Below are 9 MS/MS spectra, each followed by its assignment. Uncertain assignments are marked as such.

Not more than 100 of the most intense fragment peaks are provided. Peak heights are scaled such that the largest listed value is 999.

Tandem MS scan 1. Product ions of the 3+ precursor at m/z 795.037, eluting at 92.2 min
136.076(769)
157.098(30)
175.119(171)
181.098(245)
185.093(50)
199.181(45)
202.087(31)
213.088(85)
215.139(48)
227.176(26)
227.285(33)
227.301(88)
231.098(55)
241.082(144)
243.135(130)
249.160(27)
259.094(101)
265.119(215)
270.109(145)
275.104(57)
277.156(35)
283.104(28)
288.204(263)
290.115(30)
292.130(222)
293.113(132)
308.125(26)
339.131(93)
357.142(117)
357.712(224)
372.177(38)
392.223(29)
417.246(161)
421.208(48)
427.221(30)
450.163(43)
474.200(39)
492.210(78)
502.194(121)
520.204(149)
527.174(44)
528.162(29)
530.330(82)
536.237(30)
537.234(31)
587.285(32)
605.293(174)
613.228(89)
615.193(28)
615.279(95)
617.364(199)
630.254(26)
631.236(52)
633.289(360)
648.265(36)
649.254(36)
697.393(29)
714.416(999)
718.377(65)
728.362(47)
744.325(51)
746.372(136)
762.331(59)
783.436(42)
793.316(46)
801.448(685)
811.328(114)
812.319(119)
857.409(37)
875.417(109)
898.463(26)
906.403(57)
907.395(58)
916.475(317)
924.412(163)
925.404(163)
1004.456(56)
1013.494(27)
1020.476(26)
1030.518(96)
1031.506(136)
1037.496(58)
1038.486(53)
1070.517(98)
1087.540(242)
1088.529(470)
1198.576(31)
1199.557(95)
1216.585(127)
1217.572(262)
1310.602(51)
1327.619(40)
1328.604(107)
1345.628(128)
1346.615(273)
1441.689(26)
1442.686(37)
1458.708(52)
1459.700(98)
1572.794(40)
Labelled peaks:
y1: 175.119
y2: 288.204
y3: 417.246
y4: 530.330
y5: 617.364
y6: 714.416
y6++: 357.712
y7: 801.448
y8: 916.475
y9: 1030.518
y10: 1087.540
y11: 1216.585
y12: 1345.628
y13: 1458.708
b2: 292.130
b6: 648.265
b7: 811.328
b8: 924.412
b9: 1037.496
y6-NH3: 697.393
y7-H2O: 783.436
y7-H2O++: 392.223
y8-H2O: 898.463
y9-NH3: 1013.494
y10-NH3: 1070.517
y11-H2O: 1198.576
y11-NH3: 1199.557
y12-H2O: 1327.619
y12-NH3: 1328.604
y13-NH3: 1441.689
b2-NH3: 275.104
b6-H2O: 630.254
b6-NH3: 631.236
b7-H2O: 793.316
b8-H2O: 906.403
b9-NH3: 1020.476
int. SP-CO: 157.098
int. SP: 185.093
int. LI-CO: 199.181
int. PD: 213.088
int. IE-CO: 215.139
int. LI: 227.176
int. EE-CO: 231.098
int. EE-H2O: 241.082
int. IE: 243.135
int. YL-CO: 249.160
int. EE: 259.094
int. PDG: 270.109
int. YL: 277.156
int. GSY-H2O: 290.115
int. GSY: 308.125
int. PDGS: 357.142
int. IEE: 372.177
int. GSYL: 421.208
int. PSLE: 427.221
int. PDGSY: 520.204
int. PDGSYL: 633.289
immonium Y: 136.076
y13-NH3 13C: 1442.686
y13 13C: 1459.700
Match: YQPDGSYLIEEGNDSPSLELR as its M+1 isotope
Estimated confidence: 70%
Alternatives: YQPDGSYLIEEGN(deam)DSPSLELR (10%)

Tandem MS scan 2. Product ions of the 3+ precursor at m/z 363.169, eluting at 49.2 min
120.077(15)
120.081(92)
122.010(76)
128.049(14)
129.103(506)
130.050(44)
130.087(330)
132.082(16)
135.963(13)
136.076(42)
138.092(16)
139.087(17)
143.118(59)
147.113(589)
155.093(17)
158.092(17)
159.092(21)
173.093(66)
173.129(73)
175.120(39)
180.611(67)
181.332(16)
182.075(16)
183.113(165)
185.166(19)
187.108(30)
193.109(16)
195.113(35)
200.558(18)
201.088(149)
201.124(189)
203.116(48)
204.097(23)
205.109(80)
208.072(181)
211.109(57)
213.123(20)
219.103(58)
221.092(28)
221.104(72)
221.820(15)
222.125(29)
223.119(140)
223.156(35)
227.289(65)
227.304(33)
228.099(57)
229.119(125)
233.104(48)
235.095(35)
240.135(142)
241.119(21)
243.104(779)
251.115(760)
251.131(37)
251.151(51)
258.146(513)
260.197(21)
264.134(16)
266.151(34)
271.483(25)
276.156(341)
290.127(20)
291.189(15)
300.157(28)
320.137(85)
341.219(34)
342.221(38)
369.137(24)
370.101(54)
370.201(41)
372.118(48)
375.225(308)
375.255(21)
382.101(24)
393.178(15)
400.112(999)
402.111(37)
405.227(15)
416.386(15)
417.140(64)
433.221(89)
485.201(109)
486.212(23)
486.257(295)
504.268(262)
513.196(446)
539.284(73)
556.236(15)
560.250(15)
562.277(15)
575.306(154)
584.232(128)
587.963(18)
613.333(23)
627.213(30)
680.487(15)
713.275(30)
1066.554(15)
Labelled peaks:
y1: 147.113
y2: 276.156
y3: 375.225
y4: 504.268
y5: 575.306
b2: 251.115
b3: 400.112
b3++: 200.558
b4: 513.196
b5: 584.232
b6: 713.275
y1-H2O: 129.103
y1-NH3: 130.087
y2-H2O: 258.146
y4-H2O: 486.257
b2-H2O: 233.104
b3-H2O: 382.101
a2: 223.119
a3: 372.118
a4: 485.201
a5: 556.236
int. AE-CO: 173.093
int. AE: 201.088
int. EV-CO: 201.124
int. EV-H2O: 211.109
int. EV: 229.119
int. AEV: 300.157
Match: (+26)-SHC(mmts)IAEVEK
Estimated confidence: 90%
Alternatives: -
Bonds covered: 7 of 8

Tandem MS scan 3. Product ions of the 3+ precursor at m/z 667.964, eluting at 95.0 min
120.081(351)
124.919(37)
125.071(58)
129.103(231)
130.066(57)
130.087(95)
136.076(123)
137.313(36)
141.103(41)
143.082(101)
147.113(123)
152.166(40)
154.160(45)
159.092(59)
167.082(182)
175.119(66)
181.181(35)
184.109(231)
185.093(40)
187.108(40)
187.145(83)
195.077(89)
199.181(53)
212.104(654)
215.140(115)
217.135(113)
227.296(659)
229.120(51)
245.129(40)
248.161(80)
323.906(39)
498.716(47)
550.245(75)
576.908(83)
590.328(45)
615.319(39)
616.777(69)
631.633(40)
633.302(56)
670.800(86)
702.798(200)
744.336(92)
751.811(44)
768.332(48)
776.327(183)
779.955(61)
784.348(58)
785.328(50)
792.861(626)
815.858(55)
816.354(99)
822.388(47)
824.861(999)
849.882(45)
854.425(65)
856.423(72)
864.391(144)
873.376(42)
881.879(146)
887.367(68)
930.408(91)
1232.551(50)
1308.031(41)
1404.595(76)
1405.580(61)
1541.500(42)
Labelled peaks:
y1: 147.113
y2: 248.161
y10: 1232.551
y10++: 616.777
y12: 1404.595
y12++: 702.798
y13++: 776.327
y14++: 824.861
y15++: 881.879
y16++: 930.408
b2: 143.082
y1-H2O: 129.103
y1-NH3: 130.087
y8-H2O++: 498.716
y12-CH4SO++: 670.800
y13-CH4SO++: 744.336
y14-CH4SO++: 792.861
y14-H2O++: 815.858
y14-NH3++: 816.354
y15-CH4SO++: 849.882
y15-NH3++: 873.376
b2-H2O: 125.071
immonium F: 120.081
immonium W: 159.092
Match: AAPNPFGDAFQGPEM(ox)WTK plus a sodium ion in place of a proton (+21.982 Da), site not determined
Estimated confidence: 35%
Alternatives: -

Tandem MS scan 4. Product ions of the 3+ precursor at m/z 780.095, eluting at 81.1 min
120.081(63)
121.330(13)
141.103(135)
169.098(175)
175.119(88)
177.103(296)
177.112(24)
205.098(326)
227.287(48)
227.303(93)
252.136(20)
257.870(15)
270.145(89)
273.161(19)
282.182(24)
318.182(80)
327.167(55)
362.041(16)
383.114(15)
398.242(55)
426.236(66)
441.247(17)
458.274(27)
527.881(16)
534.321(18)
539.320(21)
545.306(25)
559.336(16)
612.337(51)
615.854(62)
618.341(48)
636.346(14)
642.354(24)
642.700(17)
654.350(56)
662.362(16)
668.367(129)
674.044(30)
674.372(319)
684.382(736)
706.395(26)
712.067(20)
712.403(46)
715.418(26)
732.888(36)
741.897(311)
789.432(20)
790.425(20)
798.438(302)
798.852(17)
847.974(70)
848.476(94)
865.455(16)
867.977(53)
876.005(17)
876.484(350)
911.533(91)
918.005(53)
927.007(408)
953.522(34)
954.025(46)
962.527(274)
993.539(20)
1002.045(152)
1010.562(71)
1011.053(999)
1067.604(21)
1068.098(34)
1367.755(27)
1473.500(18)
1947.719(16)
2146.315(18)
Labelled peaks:
y1: 175.119
y4: 458.274
y5: 545.306
y7: 715.418
y9: 911.533
y10++: 534.321
y11++: 615.854
y12: 1367.755
y12++: 684.382
y13++: 741.897
y14++: 798.438
y15++: 847.974
y16++: 876.484
y17++: 927.007
y18++: 962.527
y19++: 1011.053
y19+++: 674.372
y20++: 1067.604
y20+++: 712.067
b2: 205.098
b3: 318.182
y4-NH3: 441.247
y13-H2O++: 732.888
y14-H2O++: 789.432
y16-NH3++: 867.977
y17-H2O++: 918.005
y19-H2O++: 1002.045
a2: 177.103
int. PA-CO: 141.103
int. PA: 169.098
int. PAT-H2O: 252.136
int. PAT: 270.145
int. LPA: 282.182
int. PATG: 327.167
int. PATGV: 426.236
int. PATGVL: 539.320
immonium F: 120.081
y20+++ 13C: 712.403
y15++ 13C: 848.476
y20++ 13C: 1068.098
Match: GFLPATGVLN(deam)HYRPVAVSPSVR
Estimated confidence: 99%
Alternatives: -
Formula: C107H168N30O29
Bonds covered: 16 of 21

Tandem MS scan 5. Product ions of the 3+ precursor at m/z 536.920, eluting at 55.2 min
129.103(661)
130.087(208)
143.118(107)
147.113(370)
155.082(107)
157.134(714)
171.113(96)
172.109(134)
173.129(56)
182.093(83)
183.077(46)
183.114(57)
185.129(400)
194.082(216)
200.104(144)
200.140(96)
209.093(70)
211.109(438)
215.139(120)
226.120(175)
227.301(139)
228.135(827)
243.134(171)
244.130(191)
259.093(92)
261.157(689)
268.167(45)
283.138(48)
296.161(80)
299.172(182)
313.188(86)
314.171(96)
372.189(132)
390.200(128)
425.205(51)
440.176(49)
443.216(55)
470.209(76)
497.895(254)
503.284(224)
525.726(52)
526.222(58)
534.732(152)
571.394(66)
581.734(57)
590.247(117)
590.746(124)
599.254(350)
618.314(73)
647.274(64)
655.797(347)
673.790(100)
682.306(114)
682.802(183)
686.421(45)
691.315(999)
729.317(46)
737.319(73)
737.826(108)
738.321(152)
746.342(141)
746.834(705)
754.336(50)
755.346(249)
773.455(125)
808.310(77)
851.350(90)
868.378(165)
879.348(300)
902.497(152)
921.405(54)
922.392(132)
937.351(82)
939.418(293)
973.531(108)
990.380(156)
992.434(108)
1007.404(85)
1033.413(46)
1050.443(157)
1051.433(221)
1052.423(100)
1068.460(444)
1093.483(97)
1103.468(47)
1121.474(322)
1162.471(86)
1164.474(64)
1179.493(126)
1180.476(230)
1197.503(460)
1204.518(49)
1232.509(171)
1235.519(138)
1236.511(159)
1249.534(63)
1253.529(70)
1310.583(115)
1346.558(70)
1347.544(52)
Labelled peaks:
y1: 147.113
y2: 261.157
y3: 390.200
y4: 503.284
y6: 754.336
y7: 868.378
y8: 939.418
y8++: 470.209
y9: 1068.460
y9++: 534.732
y10: 1197.503
y10++: 599.254
y11: 1310.583
y11++: 655.797
y12++: 691.315
y13++: 755.346
b2: 228.135
b3: 299.172
y1-H2O: 129.103
y1-NH3: 130.087
y2-NH3: 244.130
y3-H2O: 372.189
y7-NH3: 851.350
y8-H2O: 921.405
y8-NH3: 922.392
y9-H2O: 1050.443
y9-NH3: 1051.433
y9-H2O++: 525.726
y9-NH3++: 526.222
y10-H2O: 1179.493
y10-NH3: 1180.476
y10-H2O++: 590.247
y10-NH3++: 590.746
y12-H2O++: 682.306
y12-NH3++: 682.802
y13-H2O++: 746.342
y13-NH3++: 746.834
b2-NH3: 211.109
a2: 200.140
int. AL-CO: 157.134
int. QA-CO: 172.109
int. AL: 185.129
int. QA: 200.104
int. LE-CO: 215.139
int. LE: 243.134
int. EE: 259.093
int. ALE-H2O: 296.161
int. QAL: 313.188
int. ALE: 314.171
int. ALEE: 443.216
Match: VQALEEANNDLENK, carrying a sodium ion in place of a proton (+21.982 Da) at an undetermined site
Estimated confidence: 90%
Alternatives: -

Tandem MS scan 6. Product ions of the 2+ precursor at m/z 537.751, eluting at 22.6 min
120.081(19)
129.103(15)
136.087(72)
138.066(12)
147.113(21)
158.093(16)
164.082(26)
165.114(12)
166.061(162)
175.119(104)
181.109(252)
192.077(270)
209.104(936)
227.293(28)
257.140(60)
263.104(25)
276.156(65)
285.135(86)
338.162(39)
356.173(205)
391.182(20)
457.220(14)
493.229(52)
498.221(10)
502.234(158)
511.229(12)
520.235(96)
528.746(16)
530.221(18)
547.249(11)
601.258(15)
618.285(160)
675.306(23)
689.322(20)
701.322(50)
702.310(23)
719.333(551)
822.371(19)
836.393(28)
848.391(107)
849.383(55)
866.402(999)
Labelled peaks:
y1: 175.119
y5: 547.249
y6: 618.285
y7: 719.333
y8: 866.402
y9++: 502.234
b2: 209.104
b3: 356.173
b4: 457.220
y1-NH3: 158.093
y5-NH3: 530.221
y6-NH3: 601.258
y7-H2O: 701.322
y7-NH3: 702.310
y8-H2O: 848.391
y8-NH3: 849.383
y9-H2O++: 493.229
b3-H2O: 338.162
a2: 181.109
precursor-H2O++: 528.746
int. HF-CO: 257.140
int. HF: 285.135
immonium F: 120.081
Match: AHFTASS(-h2o)SER
Estimated confidence: 35%
Alternatives: AHFTAS(-h2o)SSER (30%); AHFTASSS(-h2o)ER (15%); AHFTASSSE(-h2o)R (10%)

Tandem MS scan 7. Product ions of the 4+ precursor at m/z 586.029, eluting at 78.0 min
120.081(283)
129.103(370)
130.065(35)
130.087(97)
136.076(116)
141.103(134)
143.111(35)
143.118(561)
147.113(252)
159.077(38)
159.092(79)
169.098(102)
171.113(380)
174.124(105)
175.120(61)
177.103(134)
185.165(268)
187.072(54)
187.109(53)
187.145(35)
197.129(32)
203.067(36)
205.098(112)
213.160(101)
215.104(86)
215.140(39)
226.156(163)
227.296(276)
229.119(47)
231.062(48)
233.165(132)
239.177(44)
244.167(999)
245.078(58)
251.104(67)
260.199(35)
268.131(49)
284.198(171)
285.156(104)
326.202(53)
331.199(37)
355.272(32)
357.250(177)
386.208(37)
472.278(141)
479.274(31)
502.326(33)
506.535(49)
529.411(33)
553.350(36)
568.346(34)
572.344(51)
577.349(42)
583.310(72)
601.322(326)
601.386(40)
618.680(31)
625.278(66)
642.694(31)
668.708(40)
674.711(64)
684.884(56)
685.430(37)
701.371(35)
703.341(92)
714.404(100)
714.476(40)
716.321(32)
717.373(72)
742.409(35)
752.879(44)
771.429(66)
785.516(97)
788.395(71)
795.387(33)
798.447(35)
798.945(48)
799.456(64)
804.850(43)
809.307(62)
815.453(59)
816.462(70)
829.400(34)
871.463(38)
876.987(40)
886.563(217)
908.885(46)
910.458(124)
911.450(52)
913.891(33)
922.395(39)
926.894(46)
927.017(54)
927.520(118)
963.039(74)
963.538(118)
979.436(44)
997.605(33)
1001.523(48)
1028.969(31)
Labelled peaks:
y1: 147.113
y2: 244.167
y3: 357.250
y4: 472.278
y5: 601.322
y6: 714.404
y7: 815.453
y9: 1001.523
y14++: 788.395
b2: 171.113
b3: 284.198
y1-H2O: 129.103
y1-NH3: 130.087
y2-H2O: 226.156
y5-H2O: 583.310
y16-NH3++: 913.891
b17-NH3++: 926.894
a2: 143.118
int. TKT: 331.199
Match: LGLVDDEDTKTEGETIEDLPK + an aluminium ion in place of three protons (+23.958 Da) (site open)
Estimated confidence: 90%
Alternatives: -

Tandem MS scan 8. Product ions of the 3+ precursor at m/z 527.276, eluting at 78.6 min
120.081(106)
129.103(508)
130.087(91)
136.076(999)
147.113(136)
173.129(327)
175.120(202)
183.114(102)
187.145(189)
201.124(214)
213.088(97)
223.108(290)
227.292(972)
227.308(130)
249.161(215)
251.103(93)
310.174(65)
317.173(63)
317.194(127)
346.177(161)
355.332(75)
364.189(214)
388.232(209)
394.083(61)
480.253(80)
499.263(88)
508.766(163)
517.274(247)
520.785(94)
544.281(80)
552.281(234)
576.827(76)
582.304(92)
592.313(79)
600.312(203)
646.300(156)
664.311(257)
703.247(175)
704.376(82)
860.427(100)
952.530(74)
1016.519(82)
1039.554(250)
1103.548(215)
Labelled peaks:
y1: 175.120
y3: 317.194
y4: 388.232
y5: 517.274
y6: 664.311
y8: 860.427
y9++: 480.253
y10: 1016.519
y10++: 508.766
y11: 1103.548
y11++: 552.281
b2: 201.124
b3: 364.189
y5-H2O: 499.263
y6-H2O: 646.300
y10-CH4SO: 952.530
y11-CH4SO: 1039.554
y12-NH3++: 600.312
b2-H2O: 183.114
b3-H2O: 346.177
a2: 173.129
int. SY-CO: 223.108
int. SY: 251.103
immonium Y: 136.076
Match: LSYLSGVT(-h2o)IM(ox)EAAAR
Estimated confidence: 85%
Alternatives: -
Formula: C69H114N18O22S
Bonds covered: 11 of 14

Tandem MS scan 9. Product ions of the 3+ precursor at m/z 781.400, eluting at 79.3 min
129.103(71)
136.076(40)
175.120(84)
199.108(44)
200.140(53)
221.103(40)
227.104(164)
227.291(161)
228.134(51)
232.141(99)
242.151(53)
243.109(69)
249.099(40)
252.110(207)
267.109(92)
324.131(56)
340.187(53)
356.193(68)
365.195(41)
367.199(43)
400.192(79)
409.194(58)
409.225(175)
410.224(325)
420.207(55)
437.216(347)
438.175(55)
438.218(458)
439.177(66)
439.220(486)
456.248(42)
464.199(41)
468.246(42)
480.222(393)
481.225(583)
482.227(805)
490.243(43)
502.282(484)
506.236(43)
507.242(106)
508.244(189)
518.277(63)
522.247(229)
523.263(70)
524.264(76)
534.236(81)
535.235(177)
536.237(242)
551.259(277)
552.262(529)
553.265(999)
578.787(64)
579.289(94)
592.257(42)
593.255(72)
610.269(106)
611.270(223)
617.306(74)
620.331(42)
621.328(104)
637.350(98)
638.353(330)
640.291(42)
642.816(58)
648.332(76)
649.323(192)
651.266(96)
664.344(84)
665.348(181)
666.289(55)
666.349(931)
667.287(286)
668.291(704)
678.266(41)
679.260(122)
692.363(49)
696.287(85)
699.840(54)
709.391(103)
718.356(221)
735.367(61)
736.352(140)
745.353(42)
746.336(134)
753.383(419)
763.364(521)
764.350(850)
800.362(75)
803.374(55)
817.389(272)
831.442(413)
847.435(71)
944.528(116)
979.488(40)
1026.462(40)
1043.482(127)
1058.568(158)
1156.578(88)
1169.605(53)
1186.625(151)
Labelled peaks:
y1: 175.120
y4: 502.282
y5: 617.306
y6: 718.356
y7: 831.442
y8: 944.528
y9: 1058.568
y10: 1186.625
b7: 817.389
b7++: 409.194
b9: 1043.482
b9++: 522.247
b10: 1156.578
b10++: 578.787
b11++: 642.816
b12++: 699.840
y10-NH3: 1169.605
b7-NH3: 800.362
b7-H2O++: 400.192
b9-CH4SO: 979.488
b9-NH3: 1026.462
Match: QAK(me3)GM(ox)QDPEIQNILTDPVMR
Estimated confidence: 70%
Alternatives: -

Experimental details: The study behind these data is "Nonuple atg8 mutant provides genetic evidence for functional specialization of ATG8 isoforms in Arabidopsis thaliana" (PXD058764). The sample originates from Arabidopsis thaliana. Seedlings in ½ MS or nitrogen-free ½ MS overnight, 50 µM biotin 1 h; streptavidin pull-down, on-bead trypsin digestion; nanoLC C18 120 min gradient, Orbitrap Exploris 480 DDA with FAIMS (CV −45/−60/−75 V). Recorded for this sample: strain: Col-0; material: seedlings, 7-day-old; extract: streptavidin pull-down of biotinylated proteins, on-bead trypsin digest. Digestion enzyme: trypsin. Peptides were fragmented with HCD and the spectra were recorded on Orbitrap Exploris 480.